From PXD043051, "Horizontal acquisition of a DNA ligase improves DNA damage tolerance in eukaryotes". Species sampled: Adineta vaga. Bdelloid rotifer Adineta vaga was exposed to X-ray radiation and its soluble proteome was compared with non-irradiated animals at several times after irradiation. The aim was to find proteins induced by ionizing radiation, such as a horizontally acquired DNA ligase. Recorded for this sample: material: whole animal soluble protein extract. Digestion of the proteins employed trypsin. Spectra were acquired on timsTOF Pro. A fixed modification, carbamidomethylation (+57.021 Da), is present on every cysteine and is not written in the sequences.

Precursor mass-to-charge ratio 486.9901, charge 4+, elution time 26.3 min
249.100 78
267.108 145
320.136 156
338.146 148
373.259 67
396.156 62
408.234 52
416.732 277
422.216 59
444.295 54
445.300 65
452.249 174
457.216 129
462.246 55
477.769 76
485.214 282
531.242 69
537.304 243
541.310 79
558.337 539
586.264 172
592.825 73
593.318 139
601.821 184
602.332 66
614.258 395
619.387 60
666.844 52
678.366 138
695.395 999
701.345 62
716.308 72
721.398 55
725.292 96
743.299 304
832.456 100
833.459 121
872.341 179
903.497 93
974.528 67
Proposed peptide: HEAFEEEVAAHHNAVVR (very strong, 99%)
Chemical formula: C84H125N27O27; Theoretical neutral mass: 1943.9238 Da; Share of listed intensity explained: 86%; Residues the ladder does not order: H1-E2, V15-R17
Peak identities:
249.100 78 b2-18
267.108 145 b2
320.136 156 b3-18
338.146 148 b3
373.259 67 y3
396.156 62 unknown
408.234 52 unknown
416.732 277 y7^2
422.216 59 internal HNAV
444.295 54 y4
445.300 65 unknown
452.249 174 y8^2
457.216 129 a4
462.246 55 unknown
477.769 76 unknown
485.214 282 b4
531.242 69 unknown
537.304 243 y10^2
541.310 79 y5-17
558.337 539 y5
586.264 172 a5
592.825 73 y11-18^2
593.318 139 y11-17^2
601.821 184 y11^2
602.332 66 unknown
614.258 395 b5
619.387 60 unknown
666.844 52 unknown
678.366 138 y6-17
695.395 999 y6
701.345 62 unknown
716.308 72 unknown
721.398 55 unknown
725.292 96 b6-18
743.299 304 b6
832.456 100 y7
833.459 121 unknown
872.341 179 b7
903.497 93 y8
974.528 67 y9